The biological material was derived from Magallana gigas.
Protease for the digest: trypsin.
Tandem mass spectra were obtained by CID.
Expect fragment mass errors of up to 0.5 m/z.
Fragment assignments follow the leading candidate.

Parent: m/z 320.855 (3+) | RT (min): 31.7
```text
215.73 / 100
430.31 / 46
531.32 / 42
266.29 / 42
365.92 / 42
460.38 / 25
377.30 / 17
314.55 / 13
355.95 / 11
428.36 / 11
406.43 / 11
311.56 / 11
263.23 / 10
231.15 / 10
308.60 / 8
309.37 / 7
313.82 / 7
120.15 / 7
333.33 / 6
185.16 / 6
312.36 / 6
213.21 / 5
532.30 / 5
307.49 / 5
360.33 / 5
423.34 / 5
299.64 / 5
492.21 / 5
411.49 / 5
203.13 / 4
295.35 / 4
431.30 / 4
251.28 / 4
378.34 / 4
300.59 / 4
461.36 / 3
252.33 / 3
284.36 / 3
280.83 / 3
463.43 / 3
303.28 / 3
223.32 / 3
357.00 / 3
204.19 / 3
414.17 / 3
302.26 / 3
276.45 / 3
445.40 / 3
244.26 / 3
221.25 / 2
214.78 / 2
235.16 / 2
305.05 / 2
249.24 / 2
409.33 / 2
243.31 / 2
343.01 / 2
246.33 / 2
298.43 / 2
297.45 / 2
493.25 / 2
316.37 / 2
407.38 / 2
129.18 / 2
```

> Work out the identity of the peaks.
333.33	y3 +GEK
430.31	y4 +P
215.73	y4 2+
460.38	b4
231.15	b4 2+
531.32	b5 +A
266.29	b5 2+
129.18	y1-H2O
120.15	F immonium
431.30	y4 iso1
461.36	b4 iso1
532.30	b5 iso1

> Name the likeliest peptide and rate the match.
KLAFAPGEK (0.98)

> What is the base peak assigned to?
m/z 215.73 represents y4 2+, namely the last 4 residues (PGEK), charge 2+.